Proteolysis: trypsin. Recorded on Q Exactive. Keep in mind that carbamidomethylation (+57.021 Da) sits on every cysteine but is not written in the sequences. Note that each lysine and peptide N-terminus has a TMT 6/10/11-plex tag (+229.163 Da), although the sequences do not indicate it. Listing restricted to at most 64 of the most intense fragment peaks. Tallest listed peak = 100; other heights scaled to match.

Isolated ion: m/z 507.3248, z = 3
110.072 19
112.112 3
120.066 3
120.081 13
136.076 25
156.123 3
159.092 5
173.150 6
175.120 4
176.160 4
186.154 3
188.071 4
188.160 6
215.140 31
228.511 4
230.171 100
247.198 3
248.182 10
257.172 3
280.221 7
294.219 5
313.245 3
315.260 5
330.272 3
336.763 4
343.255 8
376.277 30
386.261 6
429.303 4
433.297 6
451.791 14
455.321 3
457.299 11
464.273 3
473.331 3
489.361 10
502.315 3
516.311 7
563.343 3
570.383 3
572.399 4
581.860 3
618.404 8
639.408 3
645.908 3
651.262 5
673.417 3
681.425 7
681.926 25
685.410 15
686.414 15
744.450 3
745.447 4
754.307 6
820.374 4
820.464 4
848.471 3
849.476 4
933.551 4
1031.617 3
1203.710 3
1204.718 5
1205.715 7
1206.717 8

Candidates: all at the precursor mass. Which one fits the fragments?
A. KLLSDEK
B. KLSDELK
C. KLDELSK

Selected: B, KLSDELK.

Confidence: 98%
Labelled peaks: whole tag 230.171; b1²⁺ 294.219; y1 376.277; b4²⁺ 451.791; y2 489.361; b5²⁺ 516.311; y3 618.404; y5 820.464; y6 933.551; b5 1031.617